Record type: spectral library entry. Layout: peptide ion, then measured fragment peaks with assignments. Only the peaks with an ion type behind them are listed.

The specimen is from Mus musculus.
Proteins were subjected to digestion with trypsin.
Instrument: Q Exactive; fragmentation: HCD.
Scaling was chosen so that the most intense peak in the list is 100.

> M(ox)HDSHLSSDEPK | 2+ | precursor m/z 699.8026
147.113(15) [y1], 221.103(32) [b2-CH4SO], 226.155(15) [y2-H2O], 244.165(100) [y2],
285.102(10) [b2], 336.131(11) [b3-CH4SO], 355.197(34) [y3-H2O], 400.127(11) [b3],
626.281(10) [y11²⁺], 662.294(32) [y6], 667.802(35) [parent-CH4SO²⁺], 912.441(13) [y8],
1114.498(17) [y10], 1155.434(14) [b10]
Estimated probability: 0.99

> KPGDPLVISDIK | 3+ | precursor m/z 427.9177
129.102(100) [y1-H2O], 130.086(40) [y1-NH3], 147.112(69) [y1], 260.196(28) [y2],
398.202(22) [b4], 462.251(21) [y4], 495.251(15) [b5], 575.338(29) [y5],
608.331(32) [b6]
Estimated probability: 0.99